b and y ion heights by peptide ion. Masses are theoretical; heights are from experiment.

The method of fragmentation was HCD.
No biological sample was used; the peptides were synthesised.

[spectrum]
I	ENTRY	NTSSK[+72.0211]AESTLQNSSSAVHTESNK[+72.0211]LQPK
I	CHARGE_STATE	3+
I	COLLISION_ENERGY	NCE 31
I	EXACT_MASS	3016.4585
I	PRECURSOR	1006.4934
| m/z | интенсивность [%] | отнесение |
| ---: | ---: | ---: |
| 147.113 | 37 | y1 |
| 216.098 | 80 | b2 |
| 243.158 | 1 | y4 2+ |
| 244.166 | 62 | y2 |
| 303.130 | 8 | b3 |
| 331.161 | 8 | b6 2+ |
| 372.224 | 5 | y3 |
| 390.162 | 10 | b4 |
| 485.308 | 11 | y4 |
| 546.264 | 3 | b10 2+ |
| 590.278 | 7 | b5 |
| 627.328 | 13 | y10 2+ |
| 661.315 | 11 | b6 |
| 685.424 | 1 | y5 |
| 754.347 | 14 | b14 2+ |
| 755.897 | 12 | y13 2+ |
| 790.358 | 11 | b7 |
| 799.413 | 9 | y14 2+ |
| 842.929 | 8 | y15 2+ |
| 877.390 | 6 | b8 |
| 882.916 | 3 | b17 2+ |
| 886.499 | 20 | y7 |
| 899.950 | 16 | y16 2+ |
| 963.979 | 28 | y17 2+ |
| 1015.542 | 7 | y8 |
| 1020.521 | 33 | y18 2+ |
| 1071.045 | 21 | y19 2+ |
| 1091.521 | 2 | b10 |
| 1114.561 | 63 | y20 2+ |
| 1116.589 | 8 | y9 |
| 1179.083 | 71 | y21 2+ |
| 1214.601 | 100 | y22 2+ |
| 1219.580 | 2 | b11 |
| 1253.648 | 21 | y10 |
| 1314.659 | 10 | y23 2+ |
| 1333.623 | 6 | b12 |
| 1352.717 | 9 | y11 |
| 1358.175 | 11 | y24 2+ |
| 1401.691 | 1 | y25 2+ |
| 1510.786 | 1 | y13 |

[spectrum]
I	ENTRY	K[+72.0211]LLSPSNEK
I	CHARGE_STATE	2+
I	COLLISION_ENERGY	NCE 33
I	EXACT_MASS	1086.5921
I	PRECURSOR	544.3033
| m/z | интенсивность [%] | отнесение |
| ---: | ---: | ---: |
| 147.113 | 21 | y1 |
| 276.155 | 4 | y2 |
| 314.207 | 46 | b2 |
| 390.198 | 8 | y3 |
| 427.292 | 24 | b3 |
| 477.230 | 7 | y4 |
| 514.324 | 4 | b4 |
| 574.283 | 83 | y5 |
| 661.315 | 65 | y6 |
| 774.399 | 100 | y7 |
| 887.483 | 29 | y8 |

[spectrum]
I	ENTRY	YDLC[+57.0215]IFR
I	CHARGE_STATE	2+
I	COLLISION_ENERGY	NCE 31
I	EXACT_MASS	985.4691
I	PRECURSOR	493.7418
| m/z | интенсивность [%] | отнесение |
| ---: | ---: | ---: |
| 175.119 | 44 | y1 |
| 279.098 | 53 | b2 |
| 322.187 | 30 | y2 |
| 354.697 | 7 | y5 2+ |
| 392.182 | 9 | b3 |
| 435.271 | 32 | y3 |
| 552.212 | 4 | b4 |
| 595.302 | 89 | y4 |
| 708.386 | 100 | y5 |
| 823.413 | 79 | y6 |

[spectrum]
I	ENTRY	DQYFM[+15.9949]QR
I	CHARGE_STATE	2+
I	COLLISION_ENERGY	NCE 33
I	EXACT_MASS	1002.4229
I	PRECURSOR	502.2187
| m/z | интенсивность [%] | отнесение |
| ---: | ---: | ---: |
| 175.119 | 47 | y1 |
| 244.093 | 98 | b2 |
| 299.144 | 4 | y4 2+ |
| 303.178 | 27 | y2 |
| 380.676 | 2 | y5 2+ |
| 407.156 | 9 | b3 |
| 450.213 | 48 | y3 |
| 597.281 | 87 | y4 |
| 760.345 | 100 | y5 |

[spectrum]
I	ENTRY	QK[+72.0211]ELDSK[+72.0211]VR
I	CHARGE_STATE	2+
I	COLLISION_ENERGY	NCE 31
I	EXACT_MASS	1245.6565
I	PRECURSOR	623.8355
| m/z | интенсивность [%] | отнесение |
| ---: | ---: | ---: |
| 175.119 | 32 | y1 |
| 274.187 | 18 | y2 |
| 281.171 | 1 | y4 2+ |
| 329.182 | 20 | b2 |
| 338.685 | 1 | y5 2+ |
| 395.227 | 4 | y6 2+ |
| 458.225 | 5 | b3 |
| 474.303 | 12 | y3 |
| 487.245 | 8 | b7 2+ |
| 536.780 | 2 | b8 2+ |
| 559.806 | 3 | y8 2+ |
| 561.336 | 66 | y4 |
| 571.309 | 1 | b4 |
| 676.362 | 77 | y5 |
| 686.336 | 1 | b5 |
| 789.446 | 61 | y6 |
| 918.489 | 100 | y7 |
| 973.484 | 1 | b7 |
| 1072.552 | 1 | b8 |
| 1118.605 | 10 | y8 |

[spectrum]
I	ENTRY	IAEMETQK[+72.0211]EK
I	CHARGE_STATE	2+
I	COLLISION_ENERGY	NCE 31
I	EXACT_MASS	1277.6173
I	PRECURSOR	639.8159
| m/z | интенсивность [%] | отнесение |
| ---: | ---: | ---: |
| 147.113 | 15 | y1 |
| 185.128 | 100 | b2 |
| 276.155 | 9 | y2 |
| 314.171 | 42 | b3 |
| 353.193 | 2 | y5 2+ |
| 417.714 | 1 | y6 2+ |
| 445.212 | 4 | b4 |
| 476.271 | 31 | y3 |
| 483.234 | 6 | y7 2+ |
| 502.242 | 1 | b8 2+ |
| 547.755 | 1 | y8 2+ |
| 574.254 | 3 | b5 |
| 604.330 | 17 | y4 |
| 675.302 | 1 | b6 |
| 705.378 | 50 | y5 |
| 803.360 | 1 | b7 |
| 834.420 | 44 | y6 |
| 965.461 | 52 | y7 |
| 1003.477 | 1 | b8 |
| 1094.503 | 51 | y8 |
| 1132.519 | 1 | b9 |
| 1165.541 | 45 | y9 |

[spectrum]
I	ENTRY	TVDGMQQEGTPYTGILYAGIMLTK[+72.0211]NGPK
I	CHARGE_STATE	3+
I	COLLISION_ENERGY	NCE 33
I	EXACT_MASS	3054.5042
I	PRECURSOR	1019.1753
| m/z | интенсивность [%] | отнесение |
| ---: | ---: | ---: |
| 147.113 | 6 | y1 |
| 201.123 | 7 | b2 |
| 244.166 | 14 | y2 |
| 301.187 | 20 | y3 |
| 316.150 | 4 | b3 |
| 415.230 | 39 | y4 |
| 480.763 | 4 | y8 2+ |
| 504.212 | 6 | b5 |
| 615.346 | 27 | y5 |
| 632.271 | 12 | b6 |
| 716.394 | 55 | y6 |
| 760.329 | 10 | b7 |
| 829.478 | 43 | y7 |
| 889.372 | 9 | b8 |
| 946.393 | 6 | b9 |
| 960.518 | 70 | y8 |
| 1047.441 | 24 | b10 |
| 1073.602 | 22 | y9 |
| 1130.624 | 100 | y10 |
| 1201.661 | 52 | y11 |
| 1307.557 | 6 | b12 |
| 1364.724 | 32 | y12 |
| 1465.626 | 20 | b14 |
| 1477.808 | 12 | y13 |
| 1578.710 | 9 | b15 |

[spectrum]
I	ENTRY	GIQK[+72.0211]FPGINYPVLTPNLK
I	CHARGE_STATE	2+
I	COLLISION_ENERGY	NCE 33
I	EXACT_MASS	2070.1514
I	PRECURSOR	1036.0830
| m/z | интенсивность [%] | отнесение |
| ---: | ---: | ---: |
| 147.113 | 6 | y1 |
| 171.113 | 19 | b2 |
| 260.197 | 6 | y2 |
| 299.171 | 46 | b3 |
| 374.240 | 4 | y3 |
| 471.293 | 73 | y4 |
| 499.287 | 54 | b4 |
| 572.340 | 29 | y5 |
| 646.356 | 15 | b5 |
| 685.424 | 16 | y6 |
| 713.409 | 10 | y13 2+ |
| 786.943 | 3 | y14 2+ |
| 881.545 | 51 | y8 |
| 913.514 | 3 | b8 |
| 1044.609 | 14 | y9 |
| 1158.652 | 17 | y10 |
| 1190.620 | 3 | b10 |
| 1271.736 | 3 | y11 |
| 1328.757 | 7 | y12 |
| 1425.810 | 100 | y13 |
| 1572.878 | 12 | y14 |
| 1772.995 | 3 | y15 |

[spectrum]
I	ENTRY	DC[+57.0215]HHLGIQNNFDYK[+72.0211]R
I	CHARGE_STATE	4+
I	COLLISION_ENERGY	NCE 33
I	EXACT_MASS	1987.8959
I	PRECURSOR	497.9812
| m/z | интенсивность [%] | отнесение |
| ---: | ---: | ---: |
| 175.119 | 31 | y1 |
| 269.653 | 4 | y3 2+ |
| 360.648 | 1 | b6 2+ |
| 375.235 | 28 | y2 |
| 538.298 | 75 | y3 |
| 635.315 | 11 | y9 2+ |
| 653.325 | 100 | y4 |
| 720.288 | 11 | b6 |
| 800.394 | 20 | y5 |
| 907.899 | 2 | b14 2+ |
| 914.437 | 4 | y6 |

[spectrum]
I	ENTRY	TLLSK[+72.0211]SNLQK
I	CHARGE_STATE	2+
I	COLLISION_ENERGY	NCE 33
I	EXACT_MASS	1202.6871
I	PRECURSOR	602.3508
| m/z | интенсивность [%] | отнесение |
| ---: | ---: | ---: |
| 147.113 | 14 | y1 |
| 215.139 | 82 | b2 |
| 275.171 | 7 | y2 |
| 328.223 | 6 | b3 |
| 388.255 | 8 | y3 |
| 395.227 | 6 | y6 2+ |
| 438.743 | 5 | y7 2+ |
| 495.285 | 7 | y8 2+ |
| 502.298 | 8 | y4 |
| 589.330 | 35 | y5 |
| 789.446 | 27 | y6 |
| 876.479 | 100 | y7 |
| 989.563 | 83 | y8 |
| 1102.647 | 1 | y9 |